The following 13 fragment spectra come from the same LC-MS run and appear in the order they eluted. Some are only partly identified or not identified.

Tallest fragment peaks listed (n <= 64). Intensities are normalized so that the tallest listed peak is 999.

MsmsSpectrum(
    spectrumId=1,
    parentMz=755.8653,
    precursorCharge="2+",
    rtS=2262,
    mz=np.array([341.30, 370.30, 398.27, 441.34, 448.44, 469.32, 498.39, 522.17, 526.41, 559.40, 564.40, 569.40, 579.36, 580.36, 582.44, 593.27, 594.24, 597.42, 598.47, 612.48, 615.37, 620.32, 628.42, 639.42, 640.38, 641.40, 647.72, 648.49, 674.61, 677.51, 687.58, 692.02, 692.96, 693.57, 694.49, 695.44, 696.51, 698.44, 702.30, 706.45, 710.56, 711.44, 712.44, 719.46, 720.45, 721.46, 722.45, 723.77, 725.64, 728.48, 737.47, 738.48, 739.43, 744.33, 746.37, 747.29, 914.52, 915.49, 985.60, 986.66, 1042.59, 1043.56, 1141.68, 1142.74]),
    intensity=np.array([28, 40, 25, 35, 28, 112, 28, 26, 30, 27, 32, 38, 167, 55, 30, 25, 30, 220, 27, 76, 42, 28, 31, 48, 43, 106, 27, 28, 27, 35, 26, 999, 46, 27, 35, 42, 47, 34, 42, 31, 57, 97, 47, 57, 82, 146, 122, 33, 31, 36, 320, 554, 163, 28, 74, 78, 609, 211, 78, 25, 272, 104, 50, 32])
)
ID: GAP[+15.9949]GAVGAP[+15.9949]GPAGATGDR
Chance of being right: 40%
Close rivals: none in contention
Precursor neutral mass: 1509.716 Da
Fragment matches: 370.30 b5, 441.34 a6, 448.44 y4, 469.32 b6, 498.39 a7, 526.41 b7, 559.40 y6-17, 569.40 a8, 579.36 b8-18, 580.36 b8-18 iso1, 597.42 b8, 598.47 b8 iso1, 692.02 y16^2, 710.56 b9, 914.52 y10, 915.49 y10 iso1, 985.60 y11, 986.66 y11 iso1, 1042.59 y12, 1043.56 y12 iso1, 1141.68 y13, 1142.74 y13 iso1

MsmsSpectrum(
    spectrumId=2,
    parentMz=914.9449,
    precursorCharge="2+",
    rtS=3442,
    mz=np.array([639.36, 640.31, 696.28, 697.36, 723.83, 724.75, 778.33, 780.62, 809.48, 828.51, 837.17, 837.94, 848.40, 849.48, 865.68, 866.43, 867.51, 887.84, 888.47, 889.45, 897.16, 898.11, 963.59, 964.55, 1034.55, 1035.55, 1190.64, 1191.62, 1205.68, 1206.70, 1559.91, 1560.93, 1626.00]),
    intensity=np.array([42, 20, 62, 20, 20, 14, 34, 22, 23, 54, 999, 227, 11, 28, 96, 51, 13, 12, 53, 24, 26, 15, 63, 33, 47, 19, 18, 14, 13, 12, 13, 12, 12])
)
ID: VGP[+15.9949]P[+15.9949]GPSGNAGPP[+15.9949]GPP[+15.9949]GPAGK
Chance of being right: 65%
Close rivals: none in contention
Precursor neutral mass: 1827.875 Da
Fragment matches: 639.36 y7, 640.31 y7 iso1, 696.28 y8, 697.36 y8 iso1, 723.83 y17^2, 778.33 b9-17, 780.62 y18^2, 809.48 y9, 837.17 y19^2, 848.40 b10-18, 849.48 b10-17, 865.68 y20^2, 866.43 b10, 867.51 b10 iso1, 888.47 y10-18, 963.59 y11, 964.55 y11 iso1, 1034.55 y12, 1035.55 y12 iso1, 1190.64 b14, 1191.62 b14 iso1

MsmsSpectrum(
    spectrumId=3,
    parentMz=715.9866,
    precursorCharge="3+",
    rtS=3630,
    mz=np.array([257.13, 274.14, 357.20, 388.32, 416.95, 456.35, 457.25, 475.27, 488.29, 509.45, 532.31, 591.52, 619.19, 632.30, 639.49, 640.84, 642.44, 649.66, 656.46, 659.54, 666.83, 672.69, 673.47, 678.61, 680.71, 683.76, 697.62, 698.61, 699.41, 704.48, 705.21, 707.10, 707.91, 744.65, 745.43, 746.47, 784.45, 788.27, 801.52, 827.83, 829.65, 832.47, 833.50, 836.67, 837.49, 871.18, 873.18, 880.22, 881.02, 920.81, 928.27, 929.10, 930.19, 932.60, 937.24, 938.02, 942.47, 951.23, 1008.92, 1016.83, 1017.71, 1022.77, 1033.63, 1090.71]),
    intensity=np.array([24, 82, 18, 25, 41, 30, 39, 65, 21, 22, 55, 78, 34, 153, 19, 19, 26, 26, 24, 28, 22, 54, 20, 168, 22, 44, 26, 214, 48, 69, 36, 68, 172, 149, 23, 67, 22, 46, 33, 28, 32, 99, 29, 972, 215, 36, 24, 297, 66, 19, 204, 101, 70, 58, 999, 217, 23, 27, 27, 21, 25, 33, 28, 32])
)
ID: LC[+57.0215]NSPSPQMNGKPC[+57.0215]E[+14.0157]GEAR
Chance of being right: 50%
Close rivals: LC[+57.0215]NSPSPQMNGKPC[+57.0215]EGE[+14.0157]AR - 30%
The fragments leave the site open.
Precursor neutral mass: 2144.938 Da
Fragment matches, assuming the first: 274.14 b2, 388.32 b3, 457.25 b4-18, 475.27 b4, 509.45 y9^2, 678.61 y18^3, 744.65 y13^2, 832.47 y7, 833.50 y7 iso1, 836.67 y15^2, 880.22 y16^2, 928.27 y17-18^2, 937.24 y17^2

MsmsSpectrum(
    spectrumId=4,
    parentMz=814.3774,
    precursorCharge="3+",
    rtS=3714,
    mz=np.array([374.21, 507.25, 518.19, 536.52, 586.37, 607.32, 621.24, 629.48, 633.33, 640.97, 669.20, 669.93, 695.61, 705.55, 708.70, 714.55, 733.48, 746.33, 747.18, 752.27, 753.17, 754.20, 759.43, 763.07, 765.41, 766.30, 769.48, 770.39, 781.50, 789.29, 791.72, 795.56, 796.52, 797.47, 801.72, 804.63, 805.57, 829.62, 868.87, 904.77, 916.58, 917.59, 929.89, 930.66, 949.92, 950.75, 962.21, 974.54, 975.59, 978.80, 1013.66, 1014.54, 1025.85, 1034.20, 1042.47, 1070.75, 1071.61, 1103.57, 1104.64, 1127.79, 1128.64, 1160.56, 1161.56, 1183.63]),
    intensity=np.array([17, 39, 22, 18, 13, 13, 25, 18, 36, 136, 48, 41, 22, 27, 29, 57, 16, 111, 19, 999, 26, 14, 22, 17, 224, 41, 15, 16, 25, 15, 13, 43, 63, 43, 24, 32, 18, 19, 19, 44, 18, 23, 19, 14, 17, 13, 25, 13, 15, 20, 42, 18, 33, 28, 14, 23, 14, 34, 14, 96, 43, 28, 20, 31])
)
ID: ALGIQPPSC[+57.0215]SREEQGASQHDDR as its M+3 isotope
Chance of being right: 55%
Close rivals: none in contention
Precursor neutral mass: 2440.110 Da (M+3 peak)
Fragment matches: 507.25 y9^2, 714.55 y12^2, 746.33 b8-18 or y20-18^3, 752.27 y20^3, 1127.79 y20^2

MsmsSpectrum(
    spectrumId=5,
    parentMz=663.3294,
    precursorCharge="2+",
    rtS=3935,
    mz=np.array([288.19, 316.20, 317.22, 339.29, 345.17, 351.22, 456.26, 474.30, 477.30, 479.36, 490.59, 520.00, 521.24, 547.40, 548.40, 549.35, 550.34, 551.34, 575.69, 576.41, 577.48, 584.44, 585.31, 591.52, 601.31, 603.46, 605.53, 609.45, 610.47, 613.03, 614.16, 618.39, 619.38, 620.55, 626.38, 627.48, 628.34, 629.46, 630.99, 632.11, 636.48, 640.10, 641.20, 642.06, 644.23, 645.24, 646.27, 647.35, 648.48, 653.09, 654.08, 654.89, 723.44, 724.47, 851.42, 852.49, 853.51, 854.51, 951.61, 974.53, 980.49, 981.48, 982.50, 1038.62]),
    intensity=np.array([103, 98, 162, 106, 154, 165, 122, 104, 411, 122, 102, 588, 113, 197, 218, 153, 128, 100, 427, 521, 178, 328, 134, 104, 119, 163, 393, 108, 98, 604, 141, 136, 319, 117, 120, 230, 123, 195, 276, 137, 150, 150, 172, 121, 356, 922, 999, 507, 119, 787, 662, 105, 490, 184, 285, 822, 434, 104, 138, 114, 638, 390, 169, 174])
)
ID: TGESVEFVC[+57.0215]K[+14.0157]R
Chance of being right: 60%
Close rivals: TGESVEFVC[+57.0215]KR[+14.0157] - 30%
The fragments leave the site open.
Precursor neutral mass: 1324.644 Da
Fragment matches, assuming the first: 288.19 b3, 317.22 y2, 456.26 b5-18, 474.30 b5, 477.30 y3, 520.00 y8^2, 576.41 y4, 577.48 y4 iso1, 584.44 y9^2, 603.46 b6, 613.03 y10^2, 723.44 y5, 724.47 y5 iso1, 852.49 y6, 853.51 y6 iso1, 951.61 y7, 1038.62 y8

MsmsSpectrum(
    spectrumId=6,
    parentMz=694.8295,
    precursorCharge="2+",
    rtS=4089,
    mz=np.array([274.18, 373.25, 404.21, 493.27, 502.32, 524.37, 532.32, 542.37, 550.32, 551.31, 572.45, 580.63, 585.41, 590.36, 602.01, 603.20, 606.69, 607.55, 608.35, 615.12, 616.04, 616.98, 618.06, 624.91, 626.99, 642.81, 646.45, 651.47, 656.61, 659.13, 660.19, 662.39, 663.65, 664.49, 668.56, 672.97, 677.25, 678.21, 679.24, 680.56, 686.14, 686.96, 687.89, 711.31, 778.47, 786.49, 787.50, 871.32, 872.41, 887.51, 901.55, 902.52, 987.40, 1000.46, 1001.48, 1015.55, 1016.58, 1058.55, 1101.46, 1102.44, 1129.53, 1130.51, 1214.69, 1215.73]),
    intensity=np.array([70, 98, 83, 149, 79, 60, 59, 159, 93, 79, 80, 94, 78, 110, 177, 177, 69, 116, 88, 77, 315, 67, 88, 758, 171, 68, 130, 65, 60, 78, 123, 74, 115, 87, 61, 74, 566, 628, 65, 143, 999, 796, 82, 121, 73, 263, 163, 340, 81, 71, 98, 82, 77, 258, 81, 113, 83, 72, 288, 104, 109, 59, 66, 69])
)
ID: GTSQNDP[+15.9949]NWVVR
Chance of being right: 60%
Close rivals: GTSQNDPNW[+15.9949]VVR - 15%
The fragments leave the site open.
Precursor neutral mass: 1387.644 Da
Fragment matches, assuming the first: 274.18 y2, 373.25 y3, 542.37 y4-17, 572.45 y9^2, 585.41 b6-18, 616.04 y10^2, 686.14 precursor-18^2, 786.49 y6, 787.50 y6 iso1, 901.55 y7, 1015.55 y8, 1214.69 b11

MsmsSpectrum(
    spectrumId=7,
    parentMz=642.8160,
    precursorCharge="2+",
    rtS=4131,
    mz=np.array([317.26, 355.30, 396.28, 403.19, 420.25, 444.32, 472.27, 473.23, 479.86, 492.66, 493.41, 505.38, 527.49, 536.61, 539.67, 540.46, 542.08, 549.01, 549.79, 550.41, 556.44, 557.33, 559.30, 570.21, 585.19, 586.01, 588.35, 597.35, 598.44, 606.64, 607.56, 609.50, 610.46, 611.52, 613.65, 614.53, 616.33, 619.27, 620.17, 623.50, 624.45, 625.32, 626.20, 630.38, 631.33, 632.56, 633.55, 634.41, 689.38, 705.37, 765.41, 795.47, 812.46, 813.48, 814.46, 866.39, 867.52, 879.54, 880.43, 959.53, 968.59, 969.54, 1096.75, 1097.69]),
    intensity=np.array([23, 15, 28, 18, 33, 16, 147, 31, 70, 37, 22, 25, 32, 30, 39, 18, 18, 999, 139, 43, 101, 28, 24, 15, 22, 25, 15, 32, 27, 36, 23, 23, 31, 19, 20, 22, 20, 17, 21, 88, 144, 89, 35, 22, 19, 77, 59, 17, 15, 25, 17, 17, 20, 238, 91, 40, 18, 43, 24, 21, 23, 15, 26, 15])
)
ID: GMP[+15.9949]GLP[+15.9949]GPAGTP[+15.9949]GK
Chance of being right: 65%
Close rivals: none in contention
Precursor neutral mass: 1283.617 Da
Fragment matches: 317.26 y3, 472.27 b5, 473.23 b5 iso1, 549.01 y12^2, 585.19 b6, 624.45 b7-18, 813.48 y9, 814.46 y9 iso1, 968.59 b11, 969.54 b11 iso1

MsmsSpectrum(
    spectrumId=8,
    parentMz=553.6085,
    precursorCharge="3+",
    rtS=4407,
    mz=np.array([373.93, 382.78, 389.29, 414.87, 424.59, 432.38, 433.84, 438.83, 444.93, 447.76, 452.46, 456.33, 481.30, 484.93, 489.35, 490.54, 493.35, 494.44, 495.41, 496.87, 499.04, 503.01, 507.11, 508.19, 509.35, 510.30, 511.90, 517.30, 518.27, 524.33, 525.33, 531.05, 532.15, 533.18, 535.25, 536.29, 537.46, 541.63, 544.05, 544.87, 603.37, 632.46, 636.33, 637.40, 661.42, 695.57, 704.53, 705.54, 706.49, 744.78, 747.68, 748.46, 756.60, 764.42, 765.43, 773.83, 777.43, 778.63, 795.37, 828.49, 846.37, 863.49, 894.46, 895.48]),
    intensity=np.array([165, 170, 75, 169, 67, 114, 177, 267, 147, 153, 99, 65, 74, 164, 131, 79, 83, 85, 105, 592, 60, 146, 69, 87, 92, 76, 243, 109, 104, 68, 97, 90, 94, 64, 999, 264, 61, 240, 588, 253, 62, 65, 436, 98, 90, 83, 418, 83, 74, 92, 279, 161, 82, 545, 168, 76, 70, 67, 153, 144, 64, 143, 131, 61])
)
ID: YSGKEETVQFDVQK as its M+1 isotope
Chance of being right: 99%
Close rivals: none in contention
Formula: C73H112N18O26; Monoisotopic mass: 1656.7995 Da; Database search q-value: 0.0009; Precursor neutral mass: 1657.804 Da (M+1 peak)
Fragment matches: 389.29 b7-18^2, 432.38 y7^2, 447.76 b8^2, 489.35 y4, 511.90 b9^2, 636.33 y5, 637.40 y5 iso1, 704.53 y12^2, 756.60 b13^2, 764.42 y6, 765.43 y6 iso1, 777.43 b7-18, 795.37 b7, 863.49 y7, 894.46 b8, 895.48 b8 iso1

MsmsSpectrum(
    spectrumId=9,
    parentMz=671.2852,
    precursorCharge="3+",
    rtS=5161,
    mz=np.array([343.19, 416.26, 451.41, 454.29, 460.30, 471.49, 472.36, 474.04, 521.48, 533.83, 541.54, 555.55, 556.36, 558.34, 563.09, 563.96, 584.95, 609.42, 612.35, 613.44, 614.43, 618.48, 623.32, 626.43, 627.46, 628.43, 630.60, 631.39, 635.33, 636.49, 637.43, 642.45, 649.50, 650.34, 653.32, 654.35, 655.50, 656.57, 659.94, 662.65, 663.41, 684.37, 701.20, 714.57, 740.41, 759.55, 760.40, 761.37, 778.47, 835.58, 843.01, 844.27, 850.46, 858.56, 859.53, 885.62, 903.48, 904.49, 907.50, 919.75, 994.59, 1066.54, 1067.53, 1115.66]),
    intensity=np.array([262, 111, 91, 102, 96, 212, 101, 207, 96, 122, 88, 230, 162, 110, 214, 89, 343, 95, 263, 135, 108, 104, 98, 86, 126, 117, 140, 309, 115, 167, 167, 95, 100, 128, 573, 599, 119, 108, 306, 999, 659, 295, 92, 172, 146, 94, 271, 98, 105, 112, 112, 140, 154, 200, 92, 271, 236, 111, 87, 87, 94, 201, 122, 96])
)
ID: NNVEQVC[+57.0215]C[+71.0371]SFEC[+57.0215]QPAR
Chance of being right: 90%
Close rivals: none in contention
Formula: C80H126N26O29S3; Monoisotopic mass: 2010.8346 Da; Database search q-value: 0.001; Precursor neutral mass: 2010.834 Da
Fragment matches: 343.19 y3, 454.29 y4-17 or y7^2, 471.49 y4, 584.95 y9^2, 631.39 y5, 684.37 b6, 714.57 y11^2, 760.40 y6, 761.37 y6 iso1, 778.47 y12^2, 835.58 b13^2, 843.01 y13^2, 844.27 b7, 907.50 y7, 919.75 b15^2, 994.59 y8

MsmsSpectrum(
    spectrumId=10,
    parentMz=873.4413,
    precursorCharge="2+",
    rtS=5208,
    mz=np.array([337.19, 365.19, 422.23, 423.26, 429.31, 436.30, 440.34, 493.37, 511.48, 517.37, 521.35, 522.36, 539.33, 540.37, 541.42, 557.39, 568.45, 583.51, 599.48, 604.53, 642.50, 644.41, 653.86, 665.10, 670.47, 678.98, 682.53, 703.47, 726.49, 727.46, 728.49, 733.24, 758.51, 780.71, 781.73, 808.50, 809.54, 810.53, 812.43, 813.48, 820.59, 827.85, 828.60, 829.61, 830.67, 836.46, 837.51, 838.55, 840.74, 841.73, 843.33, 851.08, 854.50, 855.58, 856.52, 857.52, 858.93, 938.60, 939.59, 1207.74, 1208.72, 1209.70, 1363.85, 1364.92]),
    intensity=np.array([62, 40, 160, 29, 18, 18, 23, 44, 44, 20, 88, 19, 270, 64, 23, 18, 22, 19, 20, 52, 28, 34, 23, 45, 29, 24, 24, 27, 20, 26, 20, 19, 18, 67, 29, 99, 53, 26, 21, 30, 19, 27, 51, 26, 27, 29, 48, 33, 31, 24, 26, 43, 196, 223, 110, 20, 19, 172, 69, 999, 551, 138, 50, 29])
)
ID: EGPVGVPGDP[+15.9949]GEAGPIGPK
Chance of being right: 35%
Close rivals: none in contention
Precursor neutral mass: 1744.868 Da
Fragment matches: 422.23 b5-18, 440.34 b5, 493.37 y5-18, 521.35 b6-18, 539.33 b6, 540.37 b6 iso1, 568.45 y6, 604.53 y13^2, 682.53 y15^2, 780.71 y17^2, 808.50 b9, 809.54 b9 iso1, 938.60 y10, 939.59 y10 iso1, 1207.74 y13, 1208.72 y13 iso1, 1363.85 y15, 1364.92 y15 iso1

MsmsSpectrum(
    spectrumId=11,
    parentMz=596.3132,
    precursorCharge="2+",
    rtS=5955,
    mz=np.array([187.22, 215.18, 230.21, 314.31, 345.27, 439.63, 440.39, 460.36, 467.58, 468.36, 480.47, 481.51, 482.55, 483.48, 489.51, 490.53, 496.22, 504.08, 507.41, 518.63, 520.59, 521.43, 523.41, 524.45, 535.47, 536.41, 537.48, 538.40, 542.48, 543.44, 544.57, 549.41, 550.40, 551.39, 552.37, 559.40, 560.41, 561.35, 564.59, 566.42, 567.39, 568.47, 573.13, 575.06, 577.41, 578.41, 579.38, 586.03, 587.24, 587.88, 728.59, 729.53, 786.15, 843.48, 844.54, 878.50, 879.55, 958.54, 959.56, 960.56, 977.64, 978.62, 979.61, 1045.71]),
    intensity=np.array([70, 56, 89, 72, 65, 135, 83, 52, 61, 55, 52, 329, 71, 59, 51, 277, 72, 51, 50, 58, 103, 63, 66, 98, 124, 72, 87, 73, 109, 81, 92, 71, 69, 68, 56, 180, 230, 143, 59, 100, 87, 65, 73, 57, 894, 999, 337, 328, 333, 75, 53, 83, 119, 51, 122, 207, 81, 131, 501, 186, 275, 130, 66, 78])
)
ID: unassigned
Precursor neutral mass: 1190.612 Da

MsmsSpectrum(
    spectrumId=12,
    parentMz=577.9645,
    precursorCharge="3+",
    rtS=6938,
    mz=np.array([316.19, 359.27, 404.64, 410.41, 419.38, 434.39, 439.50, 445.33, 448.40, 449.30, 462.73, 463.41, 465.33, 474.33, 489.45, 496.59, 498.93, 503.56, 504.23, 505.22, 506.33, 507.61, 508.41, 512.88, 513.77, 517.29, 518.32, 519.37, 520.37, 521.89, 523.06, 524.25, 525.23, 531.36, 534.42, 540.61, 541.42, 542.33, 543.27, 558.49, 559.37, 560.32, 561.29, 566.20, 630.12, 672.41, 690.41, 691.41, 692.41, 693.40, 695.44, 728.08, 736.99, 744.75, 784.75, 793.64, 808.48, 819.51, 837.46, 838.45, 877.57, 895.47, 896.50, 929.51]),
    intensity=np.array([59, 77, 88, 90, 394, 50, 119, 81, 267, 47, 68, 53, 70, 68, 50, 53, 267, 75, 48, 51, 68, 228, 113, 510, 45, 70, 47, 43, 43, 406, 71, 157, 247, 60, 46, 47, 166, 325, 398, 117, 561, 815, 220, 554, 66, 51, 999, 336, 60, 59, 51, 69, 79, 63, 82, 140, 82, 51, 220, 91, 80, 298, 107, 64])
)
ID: no confident match
Precursor neutral mass: 1730.872 Da

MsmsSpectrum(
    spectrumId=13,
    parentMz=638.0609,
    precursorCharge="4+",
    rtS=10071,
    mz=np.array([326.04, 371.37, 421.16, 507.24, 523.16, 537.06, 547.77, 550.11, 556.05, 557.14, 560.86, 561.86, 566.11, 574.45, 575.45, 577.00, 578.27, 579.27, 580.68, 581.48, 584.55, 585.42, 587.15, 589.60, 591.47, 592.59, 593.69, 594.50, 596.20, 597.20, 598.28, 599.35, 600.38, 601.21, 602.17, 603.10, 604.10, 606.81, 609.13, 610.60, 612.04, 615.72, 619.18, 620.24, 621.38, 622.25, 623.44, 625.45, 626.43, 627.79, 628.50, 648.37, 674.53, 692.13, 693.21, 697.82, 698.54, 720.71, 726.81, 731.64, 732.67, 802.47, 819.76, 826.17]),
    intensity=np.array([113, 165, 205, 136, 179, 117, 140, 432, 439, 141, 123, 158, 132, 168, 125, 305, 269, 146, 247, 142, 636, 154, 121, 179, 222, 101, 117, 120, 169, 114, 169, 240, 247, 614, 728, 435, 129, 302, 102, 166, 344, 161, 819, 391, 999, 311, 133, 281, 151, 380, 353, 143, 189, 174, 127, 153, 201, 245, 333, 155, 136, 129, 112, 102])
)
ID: GDTGAKGEP[+15.9949]GP[+15.9949]VGVQGPP[+15.9949]GPAGEEGKR
Chance of being right: 35%
Close rivals: none in contention
Precursor neutral mass: 2548.214 Da
Fragment matches: 578.27 b13^2, 587.15 b7, 612.04 y19^3, 627.79 b14^2, 648.37 y13^2, 692.13 b15^2, 697.82 y14^2, 726.81 y15^2

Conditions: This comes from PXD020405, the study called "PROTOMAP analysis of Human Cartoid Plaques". Organism of origin: Homo sapiens. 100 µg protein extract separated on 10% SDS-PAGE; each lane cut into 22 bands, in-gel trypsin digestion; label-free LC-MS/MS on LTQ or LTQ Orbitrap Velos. The protease used was trypsin. Fragmented by CID. Low-resolution MS/MS; allow 0.5 m/z on fragment masses.